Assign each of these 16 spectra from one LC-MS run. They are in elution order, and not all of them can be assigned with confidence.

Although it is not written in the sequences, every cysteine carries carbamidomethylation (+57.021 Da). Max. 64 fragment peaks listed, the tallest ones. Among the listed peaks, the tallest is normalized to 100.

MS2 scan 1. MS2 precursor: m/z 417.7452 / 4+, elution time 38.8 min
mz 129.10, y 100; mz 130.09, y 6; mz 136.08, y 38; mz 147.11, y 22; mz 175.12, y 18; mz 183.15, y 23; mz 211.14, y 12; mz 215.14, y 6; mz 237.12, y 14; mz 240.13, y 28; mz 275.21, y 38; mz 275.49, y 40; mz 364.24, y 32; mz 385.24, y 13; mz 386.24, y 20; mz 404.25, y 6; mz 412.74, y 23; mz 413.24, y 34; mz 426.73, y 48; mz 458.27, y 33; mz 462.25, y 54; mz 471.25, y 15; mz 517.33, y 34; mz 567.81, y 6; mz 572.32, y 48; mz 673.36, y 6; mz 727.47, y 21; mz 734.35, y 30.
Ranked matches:
* ELHKGAPHAPLIEKK (prob. 0.45)
* ELHKGAPHAPLLEKK (prob. 0.45)
I/L variants: identical fragment masses.
Annotated peaks, assuming the first:
y1-H2O 129.10
y1-NH3 130.09
y1 147.11
internal-PL-CO 183.15
internal-PL 211.14
a2 215.14
y2 275.21
y6++ 364.24
y3-H2O 386.24
y3 404.25
parent-H2O++++ 413.24
b8-H2O++ 426.73
b9-H2O++ 462.25
b9++ 471.25
y4 517.33
b11-NH3++ 567.81
y6 727.47

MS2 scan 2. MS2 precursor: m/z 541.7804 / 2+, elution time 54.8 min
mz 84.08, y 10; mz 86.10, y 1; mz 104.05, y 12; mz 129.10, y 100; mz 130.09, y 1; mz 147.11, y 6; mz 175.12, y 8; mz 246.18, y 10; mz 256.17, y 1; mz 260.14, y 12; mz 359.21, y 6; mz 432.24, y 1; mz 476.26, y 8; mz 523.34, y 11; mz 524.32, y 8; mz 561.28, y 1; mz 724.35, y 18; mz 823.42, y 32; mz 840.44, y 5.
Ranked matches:
* MKVYEGEVK (prob. 0.99)
Molecular formula: C48H79N11O15S | Share of listed intensity explained: 86% | Source protein: Protein translocase subunit SecD (secD, Q88PL5) | Order taken from the database: G6-E7
Annotated peaks:
immonium K-NH3 84.08
immonium M 104.05
y1-H2O 129.10
y1-NH3 130.09
y1 147.11
y2 246.18
b2 260.14
b3 359.21
y4 432.24
y8++ 476.26
y5 561.28
y6 724.35
y7 823.42

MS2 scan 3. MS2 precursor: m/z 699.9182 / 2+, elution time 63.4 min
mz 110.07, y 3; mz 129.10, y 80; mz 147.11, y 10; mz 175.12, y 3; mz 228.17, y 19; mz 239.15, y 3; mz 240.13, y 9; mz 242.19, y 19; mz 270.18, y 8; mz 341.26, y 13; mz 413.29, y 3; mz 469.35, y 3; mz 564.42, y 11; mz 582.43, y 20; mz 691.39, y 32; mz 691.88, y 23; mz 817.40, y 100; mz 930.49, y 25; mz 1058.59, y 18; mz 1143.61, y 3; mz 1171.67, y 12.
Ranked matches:
* VKLKIPEGTQTGK (prob. 0.90)
Molecular formula: C62H111N17O19 | Share of listed intensity explained: 87% | Source protein: Chaperone protein DnaJ (dnaJ, Q88DU3) | Order taken from the database: V1-K2, P6-G12
Annotated peaks:
y1-H2O 129.10
y1 147.11
b2 228.17
internal-KL 242.19
b3 341.26
b4 469.35
b5-H2O 564.42
b5 582.43
parent-NH3++ 691.39
y8 817.40
y9 930.49
y10 1058.59
y11 1171.67

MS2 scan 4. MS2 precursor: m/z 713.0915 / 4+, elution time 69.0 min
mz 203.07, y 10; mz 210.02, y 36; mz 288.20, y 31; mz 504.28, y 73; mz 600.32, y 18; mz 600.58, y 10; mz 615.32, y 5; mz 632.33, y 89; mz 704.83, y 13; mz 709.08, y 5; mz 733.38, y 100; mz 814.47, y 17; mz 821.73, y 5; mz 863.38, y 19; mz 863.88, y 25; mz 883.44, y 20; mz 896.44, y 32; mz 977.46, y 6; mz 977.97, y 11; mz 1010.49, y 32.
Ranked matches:
* SDNATTRAEGNHNKETLNYTQSELR (prob. 0.90)
Molecular formula: C115H185N39O46 | Share of listed intensity explained: 74% | Source protein: Agglutination protein (tolC, Q88EE6) | Order taken from the database: S1-D2, N3-T16, S22-E23, L24-R25
Annotated peaks:
b2 203.07
y2 288.20
y4 504.28
y5-NH3 615.32
y5 632.33
y6 733.38
b16++ 863.88
y7 896.44
b18++ 977.46
b18++ isotope 977.97
y8 1010.49

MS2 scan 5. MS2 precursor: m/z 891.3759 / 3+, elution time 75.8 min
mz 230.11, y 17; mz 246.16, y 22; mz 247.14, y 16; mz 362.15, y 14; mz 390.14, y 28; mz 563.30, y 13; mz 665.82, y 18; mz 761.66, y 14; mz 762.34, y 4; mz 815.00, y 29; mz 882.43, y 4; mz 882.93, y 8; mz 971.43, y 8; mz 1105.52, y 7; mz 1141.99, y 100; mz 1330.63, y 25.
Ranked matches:
* TGACPEDCKYCPQSGHYNTGLEK (prob. 0.60)
Annotated peaks:
b3 230.11
a4 362.15
b4 390.14
y12++ 665.82
y20+++ 815.00
y16++ 971.43
y10 1105.52
y19++ 1141.99
y12 1330.63

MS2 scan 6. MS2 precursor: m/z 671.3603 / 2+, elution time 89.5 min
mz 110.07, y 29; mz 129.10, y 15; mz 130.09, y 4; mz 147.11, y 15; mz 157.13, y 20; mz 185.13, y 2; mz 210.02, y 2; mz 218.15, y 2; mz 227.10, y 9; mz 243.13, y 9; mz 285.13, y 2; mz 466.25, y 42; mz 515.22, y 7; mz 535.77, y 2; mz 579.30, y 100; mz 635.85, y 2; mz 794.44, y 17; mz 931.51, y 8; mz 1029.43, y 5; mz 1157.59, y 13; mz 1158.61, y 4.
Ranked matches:
* ALPEHGFTVTAAK (prob. 0.99)
Molecular formula: C61H96N16O18 | Share of listed intensity explained: 89% | Source protein: Probable transcriptional regulatory protein PP_2550 (PP_2550, Q88JU7) | Order taken from the database: P3-E4, G6-A11
Annotated peaks:
immonium H 110.07
y1-H2O 129.10
y1-NH3 130.09
y1 147.11
a2 157.13
b2 185.13
y2 218.15
internal-PE 227.10
y9++ 466.25
y11++ 579.30
y12++ 635.85
y8 794.44
y9 931.51
y11 1157.59

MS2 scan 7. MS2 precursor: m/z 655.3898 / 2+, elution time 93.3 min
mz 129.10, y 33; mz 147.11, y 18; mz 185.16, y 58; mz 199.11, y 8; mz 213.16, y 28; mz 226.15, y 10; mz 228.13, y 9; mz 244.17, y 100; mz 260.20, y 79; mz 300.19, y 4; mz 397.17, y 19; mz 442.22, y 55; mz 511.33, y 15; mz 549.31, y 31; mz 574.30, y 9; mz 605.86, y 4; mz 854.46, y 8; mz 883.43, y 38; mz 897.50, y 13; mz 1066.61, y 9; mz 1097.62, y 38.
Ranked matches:
* VLSLEEKPAVPK (prob. 0.98)
Molecular formula: C60H104N14O18 | Share of listed intensity explained: 62% | Source protein: Glucose-1-phosphate thymidylyltransferase (rfbA, Q88LZ3) | Order taken from the database: E5-K7, P8-V10
Annotated peaks:
y1-H2O 129.10
y1 147.11
a2 185.16
b2 213.16
y2-H2O 226.15
y2 244.17
b3 300.19
y5 511.33
y10++ 549.31
y11++ 605.86
y8 897.50
b10 1066.61
y10 1097.62

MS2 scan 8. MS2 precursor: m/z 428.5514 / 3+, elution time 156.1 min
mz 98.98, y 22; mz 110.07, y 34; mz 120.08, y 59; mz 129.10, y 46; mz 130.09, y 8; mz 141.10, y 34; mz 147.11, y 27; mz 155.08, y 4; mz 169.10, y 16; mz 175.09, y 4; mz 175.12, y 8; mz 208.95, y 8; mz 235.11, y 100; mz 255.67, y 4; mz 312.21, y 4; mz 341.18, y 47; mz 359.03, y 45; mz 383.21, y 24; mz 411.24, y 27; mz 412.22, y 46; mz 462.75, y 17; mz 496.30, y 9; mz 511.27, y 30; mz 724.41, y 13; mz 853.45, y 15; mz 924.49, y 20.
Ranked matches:
* DFPAEDLLHAR (prob. 0.99)
Molecular formula: C57H86N16O18 | Share of listed intensity explained: 64% | Source protein: FMN reductase (NADPH) (ssuE, Q88R97) | Order taken from the database: D1-F2, D6-L7, H9-A10
Annotated peaks:
immonium H 110.07
immonium F 120.08
internal-PA-CO 141.10
internal-PA 169.10
y1 175.12
a2 235.11
y9+++ 341.18
y3 383.21
y8++ 462.75
y4 496.30
y9++ 511.27
y6 724.41
y7 853.45
y8 924.49

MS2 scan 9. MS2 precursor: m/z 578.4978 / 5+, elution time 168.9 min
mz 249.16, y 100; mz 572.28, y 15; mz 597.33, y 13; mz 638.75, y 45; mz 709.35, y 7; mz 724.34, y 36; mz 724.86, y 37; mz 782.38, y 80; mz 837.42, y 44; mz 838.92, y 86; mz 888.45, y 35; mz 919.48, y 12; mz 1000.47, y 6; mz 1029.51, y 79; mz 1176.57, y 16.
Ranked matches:
* YIGGHGTSIGGIVIDSGKFPWAENKER (prob. 0.90)
Molecular formula: C130H198N36O39 | Share of listed intensity explained: 72% | Source protein: O-acetylhomoserine (Thiol)-lyase (PP_2528, Q88JW9) | Order taken from the database: Y1-G11, S16-K18, P20-R27
Annotated peaks:
a2 249.16
y12++ 724.86
y13++ 782.38
y14++ 838.92
y15++ 888.45
b11 1000.47
y8 1029.51
y9 1176.57

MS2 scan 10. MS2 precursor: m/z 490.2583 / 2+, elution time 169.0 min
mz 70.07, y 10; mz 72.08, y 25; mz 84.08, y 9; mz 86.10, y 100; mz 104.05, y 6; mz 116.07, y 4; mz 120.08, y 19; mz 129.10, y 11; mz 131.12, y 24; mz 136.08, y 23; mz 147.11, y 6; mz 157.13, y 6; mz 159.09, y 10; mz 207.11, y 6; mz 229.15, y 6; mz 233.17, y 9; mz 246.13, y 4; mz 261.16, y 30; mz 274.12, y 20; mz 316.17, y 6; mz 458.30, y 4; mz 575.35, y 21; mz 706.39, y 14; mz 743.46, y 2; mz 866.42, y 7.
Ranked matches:
* LCMPFALK (prob. 0.99)
Molecular formula: C45H74N10O10S2 | Share of listed intensity explained: 61% | Source protein: Transcriptional regulator (PP_1393, Q88N23) | Order taken from the database: P4-L7
Annotated peaks:
immonium P 70.07
immonium K-NH3 84.08
immonium L/I 86.10
immonium M 104.05
immonium F 120.08
y1-H2O 129.10
y1 147.11
a2 246.13
b2 274.12
internal-PFA 316.17
y5 575.35
y6 706.39
y7 866.42

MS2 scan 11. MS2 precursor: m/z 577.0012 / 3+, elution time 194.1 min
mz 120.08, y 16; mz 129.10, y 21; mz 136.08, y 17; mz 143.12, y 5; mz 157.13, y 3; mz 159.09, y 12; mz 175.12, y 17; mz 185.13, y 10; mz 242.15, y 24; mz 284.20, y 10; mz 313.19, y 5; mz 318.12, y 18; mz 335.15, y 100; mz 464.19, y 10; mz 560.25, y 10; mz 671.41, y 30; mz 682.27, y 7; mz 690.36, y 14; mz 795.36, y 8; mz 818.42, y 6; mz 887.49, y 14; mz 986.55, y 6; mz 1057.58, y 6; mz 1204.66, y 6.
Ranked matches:
* AGLAIVFAVTDPELGKK (prob. 0.90)
Molecular formula: C80H133N19O23 | Share of listed intensity explained: 37% | Source protein: 3-sulfinopropanoyl-CoA desulfinase (PP_3492, Q88H69) | Order taken from the database: A1-L3, I5-V6, T10-D11, P12-K17
Annotated peaks:
immonium F 120.08
y1-H2O 129.10
b3 242.15
internal-AIV 284.20
b4 313.19
y6 671.41
y8 887.49
y9 986.55
y10 1057.58
y11 1204.66

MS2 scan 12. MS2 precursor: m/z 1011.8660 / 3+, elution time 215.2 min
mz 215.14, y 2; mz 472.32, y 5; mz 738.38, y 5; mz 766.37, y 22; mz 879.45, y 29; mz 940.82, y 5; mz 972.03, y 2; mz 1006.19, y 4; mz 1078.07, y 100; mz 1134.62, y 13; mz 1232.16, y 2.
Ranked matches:
* TLIEDGHIPDDTTIQVLTQAREDLIAR (prob. 0.60)
Annotated peaks:
b2 215.14
y4 472.32
a7 738.38
b7 766.37
b8 879.45
y17++ 972.03
parent-NH3+++ 1006.19
y19++ 1078.07
y20++ 1134.62

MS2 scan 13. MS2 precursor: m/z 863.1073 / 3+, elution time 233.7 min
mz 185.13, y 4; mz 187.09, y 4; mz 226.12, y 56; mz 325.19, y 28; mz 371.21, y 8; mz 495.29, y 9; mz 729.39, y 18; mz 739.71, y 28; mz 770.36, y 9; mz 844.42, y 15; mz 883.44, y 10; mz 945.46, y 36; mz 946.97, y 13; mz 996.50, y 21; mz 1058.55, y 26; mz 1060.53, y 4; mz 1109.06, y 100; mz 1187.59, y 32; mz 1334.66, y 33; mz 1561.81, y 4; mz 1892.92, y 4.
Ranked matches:
* ALWPQVTTENLFELTDYAGYKK (prob. 0.99)
Molecular formula: C121H179N27O36 | Share of listed intensity explained: 94% | Source protein: Enoyl-[acyl-carrier-protein] reductase [NADH] (fabV, Q88E33) | Order taken from the database: A1-L2, T7-L11, Y17-A18, G19-K22
Annotated peaks:
b2 185.13
internal-PQ 226.12
internal-PQV 325.19
b3 371.21
y4 495.29
y6 729.39
y19+++ 739.71
y7 844.42
y8 945.46
y16++ 946.97
y17++ 996.50
y9 1058.55
y18++ 1060.53
y19++ 1109.06
y10 1187.59
y11 1334.66
y16 1892.92

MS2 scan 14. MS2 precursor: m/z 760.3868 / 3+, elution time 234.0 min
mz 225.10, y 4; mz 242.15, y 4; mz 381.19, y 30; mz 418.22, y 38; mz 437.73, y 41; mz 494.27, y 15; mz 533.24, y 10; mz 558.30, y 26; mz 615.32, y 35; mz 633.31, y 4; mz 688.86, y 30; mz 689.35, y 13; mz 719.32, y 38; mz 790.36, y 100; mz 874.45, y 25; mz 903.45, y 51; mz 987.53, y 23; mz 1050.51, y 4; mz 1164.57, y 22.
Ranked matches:
* SHTHGLQLLQNFIAWDGRW (prob. 0.99)
Molecular formula: C105H151N31O27 | Share of listed intensity explained: 97% | Source protein: Imidazole glycerol phosphate synthase subunit HisH (hisH, Q88R44) | Order taken from the database: S1-H2, T3-L6, G17-W19
Annotated peaks:
b2 225.10
internal-LQ 242.15
b7++ 381.19
y3 418.22
b8++ 437.73
b9++ 494.27
y4 533.24
b10++ 558.30
b11++ 615.32
b6 633.31
b12++ 688.86
y5 719.32
y6 790.36
b8 874.45
y7 903.45
b9 987.53
y8 1050.51
y9 1164.57

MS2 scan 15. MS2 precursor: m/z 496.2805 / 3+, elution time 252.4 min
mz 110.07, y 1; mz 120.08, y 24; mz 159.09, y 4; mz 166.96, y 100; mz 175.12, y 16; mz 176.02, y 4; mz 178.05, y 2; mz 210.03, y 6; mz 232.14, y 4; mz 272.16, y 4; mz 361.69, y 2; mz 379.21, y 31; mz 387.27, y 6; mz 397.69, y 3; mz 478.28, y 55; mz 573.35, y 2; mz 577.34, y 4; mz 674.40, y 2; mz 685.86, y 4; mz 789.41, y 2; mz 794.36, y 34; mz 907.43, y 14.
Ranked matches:
* TGLIAEIDTWVLR (prob. 0.90)
Molecular formula: C68H111N17O20 | Share of listed intensity explained: 11% | Source protein: cyclic-guanylate-specific phosphodiesterase (PP_0218, Q88RB5) | Order taken from the database: T1-L3, I4-D8, V11-L12
Annotated peaks:
immonium W 159.09
y1 175.12
b3 272.16
y3 387.27
y4 573.35
y5 674.40

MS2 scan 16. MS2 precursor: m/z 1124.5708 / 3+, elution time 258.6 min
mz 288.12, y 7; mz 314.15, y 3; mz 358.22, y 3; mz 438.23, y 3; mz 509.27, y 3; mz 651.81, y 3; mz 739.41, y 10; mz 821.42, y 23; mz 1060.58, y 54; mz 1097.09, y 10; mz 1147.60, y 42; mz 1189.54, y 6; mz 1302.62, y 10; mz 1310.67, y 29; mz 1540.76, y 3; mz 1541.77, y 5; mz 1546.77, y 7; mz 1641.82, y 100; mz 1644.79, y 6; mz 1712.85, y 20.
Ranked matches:
* LIMPGNITFATDSANIAPSFYSPLNNLAGSFK (prob. 0.90)
Molecular formula: C154H235N37O46S | Share of listed intensity explained: 86% | Source protein: OmpA/MotB domain-containing protein (yiaD, Q88PS5) | Order taken from the database: L1-M3, P4-I7, T8-N15, P18-F20, P23-L27, G29-K32
Annotated peaks:
internal-ATD 288.12
b3 358.22
y4 438.23
y5 509.27
b7 739.41
y15++ 821.42
y10 1060.58
y11 1147.60
y12 1310.67
b15 1546.77
y15 1641.82
y16 1712.85

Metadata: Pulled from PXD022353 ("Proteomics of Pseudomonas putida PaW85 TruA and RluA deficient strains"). Source organism: Pseudomonas putida KT2440. Recorded for this sample: strain: PaW85 (KT2440 isogenic); material: whole cells; genotype: truA deletion; medium: M9 glucose + casamino acids; time: mid-log phase. Digest: trypsin. Mass spectrometer used: LTQ Orbitrap XL.